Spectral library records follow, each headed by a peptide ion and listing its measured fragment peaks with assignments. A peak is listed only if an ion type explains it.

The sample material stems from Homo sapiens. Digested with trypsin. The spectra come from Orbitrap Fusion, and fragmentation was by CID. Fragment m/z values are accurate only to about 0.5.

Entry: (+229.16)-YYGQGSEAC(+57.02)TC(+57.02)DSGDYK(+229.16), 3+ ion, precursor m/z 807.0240
376.25	62 y1,
539.43	75 y2,
540.48	18 y2 isotope,
556.33	23 b2,
587.96	22 y8(2+),
613.20	18 b3,
623.33	21 b9(2+),
654.31	35 y3,
655.24	13 y3 isotope,
668.00	38 y9(2+),
694.31	18 y4-17 or y10-18(2+),
703.53	35 y10(2+),
711.30	56 y4,
712.24	31 y4 isotope,
741.30	37 b4,
742.28	8 b4 isotope,
798.34	71 y5 or b5,
855.11	100 b13(2+),
874.37	22 b14-18(2+),
913.25	38 y6,
914.36	20 y6 isotope,
931.77	23 b15-18(2+),
940.91	27 b15(2+),
1013.84	77 y16(2+),
1022.64	86 b16(2+)
P(correct): 99%

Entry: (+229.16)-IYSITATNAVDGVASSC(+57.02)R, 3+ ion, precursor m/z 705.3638
335.19	7 y2,
422.22	28 y3,
423.07	5 y3 isotope,
509.22	53 y4,
510.26	7 y4 isotope,
575.26	5 b3-18,
580.26	44 y5,
581.26	12 y5 isotope,
582.95	100 b9(2+),
593.29	6 b3,
632.44	45 b10(2+),
679.23	17 y6,
681.01	16 b11-18(2+),
690.24	13 b11(2+),
718.57	34 b12(2+),
736.41	47 y7,
758.92	8 b13-18(2+),
768.04	97 b13(2+),
803.59	81 b14(2+),
847.01	38 b15(2+),
851.20	33 y8,
950.21	14 y9,
951.38	7 y9 isotope
P(correct): 99%

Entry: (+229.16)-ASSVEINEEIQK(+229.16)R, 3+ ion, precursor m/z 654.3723
387.35	27 y4(2+),
451.89	33 y5(2+),
475.33	8 b3,
516.50	10 y6(2+),
554.42	48 y12(3+),
574.27	19 b4,
630.31	81 y8(2+),
642.50	32 b10-18(2+) or y3-18,
648.43	19 precursor-18(3+),
703.56	50 b5,
787.42	12 y11(2+),
816.52	19 b6,
831.03	41 y12(2+),
902.88	100 y5
P(correct): 99%

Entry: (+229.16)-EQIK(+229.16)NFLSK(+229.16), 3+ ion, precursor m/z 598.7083
331.27	10 a1,
359.28	28 b1,
376.32	28 y1,
463.33	55 y2,
464.26	10 y2 isotope,
479.50	54 b4(2+) or y8(3+),
536.51	100 b5(2+),
572.45	37 a3,
576.40	57 y3,
592.98	94 precursor-18(3+),
609.98	77 b6(2+),
654.65	39 y7(2+),
666.50	91 b7(2+),
718.77	88 y8(2+),
723.52	29 y4,
837.38	30 y5
P(correct): 99%

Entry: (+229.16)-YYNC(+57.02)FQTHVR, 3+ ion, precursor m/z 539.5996
175.10	8 y1,
274.22	11 y2,
393.39	11 b1 or y3-18,
411.29	24 y3,
474.50	11 y7(2+),
489.41	11 b5(2+),
512.33	67 y4,
513.48	25 y4 isotope,
528.44	100 a2,
533.81	72 precursor-18(3+),
556.27	17 b2,
557.28	6 b2 isotope,
640.34	72 y5,
641.32	19 y5 isotope,
663.52	15 b8-18(2+),
670.49	36 b3,
672.38	23 b8(2+),
721.83	28 b9(2+),
787.27	20 y6,
788.29	7 y6 isotope,
830.26	48 b4,
831.37	9 b4 isotope
P(correct): 99%